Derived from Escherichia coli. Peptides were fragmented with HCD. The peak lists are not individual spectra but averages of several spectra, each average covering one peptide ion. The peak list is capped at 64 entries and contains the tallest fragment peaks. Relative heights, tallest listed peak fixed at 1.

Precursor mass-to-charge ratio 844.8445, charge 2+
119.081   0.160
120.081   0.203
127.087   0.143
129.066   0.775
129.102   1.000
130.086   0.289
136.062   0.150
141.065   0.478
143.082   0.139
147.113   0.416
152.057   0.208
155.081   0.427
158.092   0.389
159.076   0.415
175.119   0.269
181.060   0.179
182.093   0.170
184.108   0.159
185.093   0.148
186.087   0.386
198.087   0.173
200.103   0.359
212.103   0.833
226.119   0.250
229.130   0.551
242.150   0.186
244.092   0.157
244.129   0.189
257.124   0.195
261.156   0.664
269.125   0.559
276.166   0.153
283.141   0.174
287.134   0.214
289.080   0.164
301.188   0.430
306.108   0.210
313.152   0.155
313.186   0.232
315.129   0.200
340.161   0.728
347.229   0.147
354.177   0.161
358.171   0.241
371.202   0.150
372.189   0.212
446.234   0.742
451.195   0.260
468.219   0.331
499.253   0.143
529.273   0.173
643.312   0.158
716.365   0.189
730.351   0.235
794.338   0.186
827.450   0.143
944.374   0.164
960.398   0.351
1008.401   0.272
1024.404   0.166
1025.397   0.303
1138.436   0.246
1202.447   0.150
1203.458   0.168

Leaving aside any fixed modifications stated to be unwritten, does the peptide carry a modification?
Yes, the peptide bears oxidation on Y7 and oxidation on S10.

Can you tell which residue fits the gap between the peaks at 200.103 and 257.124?
The distance between the peaks is 57.021, which fits the residue mass of glycine (G), 57.021.

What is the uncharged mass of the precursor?
1687.674 Da, from (m/z − 1.00728) × 2.

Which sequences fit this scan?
{"GAAGTQY[+15.9949]DDS[+15.9949]NMGQNK": "confident, 99%"}

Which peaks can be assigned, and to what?
129.102: y_1-H2O; 129.066: b_2; 446.234: y_4; 340.161: b_5-H2O; 261.156: y_2; 269.125: internal GTQ-H2O; 229.130: a_4; 147.113: y_1; 200.103: b_3; 468.219: b_6-H2O; 130.086: y_1-NH3; 358.171: b_5; 287.134: internal GTQ; 372.189: y_3-NH3; 257.124: b_4; 244.129: y_2-NH3; 794.338: y_7; 182.093: b_3-H2O; 1203.458: y_10; 1024.404: y_9; 371.202: y_3-H2O

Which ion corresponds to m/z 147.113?
Ion y_1 is the peak at m/z 147.113: the last residue (K), charge 1+.

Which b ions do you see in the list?
b2, b3, b4 and b5.

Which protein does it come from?
Outer membrane protein TolC (tolC, P02930), residues 290 to 305.

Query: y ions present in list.
y1, y2, y4, y7, y9 and y10.